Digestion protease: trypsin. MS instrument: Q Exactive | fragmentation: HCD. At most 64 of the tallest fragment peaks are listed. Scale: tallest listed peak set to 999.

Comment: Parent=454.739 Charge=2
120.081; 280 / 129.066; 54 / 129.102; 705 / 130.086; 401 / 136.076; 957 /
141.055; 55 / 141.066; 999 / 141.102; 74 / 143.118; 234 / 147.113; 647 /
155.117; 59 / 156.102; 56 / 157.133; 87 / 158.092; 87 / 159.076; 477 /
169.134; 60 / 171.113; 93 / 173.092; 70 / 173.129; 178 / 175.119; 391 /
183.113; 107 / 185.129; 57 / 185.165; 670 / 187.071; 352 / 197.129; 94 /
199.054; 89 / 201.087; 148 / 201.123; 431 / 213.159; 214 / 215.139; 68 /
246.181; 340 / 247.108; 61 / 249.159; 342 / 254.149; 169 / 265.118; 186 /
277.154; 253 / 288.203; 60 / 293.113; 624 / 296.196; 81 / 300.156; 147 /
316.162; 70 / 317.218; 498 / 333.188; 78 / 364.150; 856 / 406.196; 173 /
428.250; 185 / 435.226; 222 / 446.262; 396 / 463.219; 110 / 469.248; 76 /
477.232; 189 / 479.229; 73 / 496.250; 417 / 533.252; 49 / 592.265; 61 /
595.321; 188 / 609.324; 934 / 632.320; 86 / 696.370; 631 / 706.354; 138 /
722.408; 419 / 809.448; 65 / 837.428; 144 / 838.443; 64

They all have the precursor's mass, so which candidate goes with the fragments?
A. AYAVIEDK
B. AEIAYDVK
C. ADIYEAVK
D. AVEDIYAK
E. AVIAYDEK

C, that is, ADIYEAVK. Matched b and y ions by option: 2 for A, 4 for B, 11 for C, 5 for D and 3 for E.

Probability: 0.99
Assignments:
129.10  y1-H2O+
130.09  y1-NH3+
136.08  immonium Y
147.11  y1+
159.08  a2+
187.07  b2+
246.18  y2+
300.16  b3+
317.22  y3+
364.15  int(YEA)
406.20  int(IYE)
428.25  y4-H2O+
435.23  a4+
446.26  y4+
463.22  b4+
477.23  int(IYEA)
592.27  b5+
609.32  y5+
722.41  y6+
837.43  y7+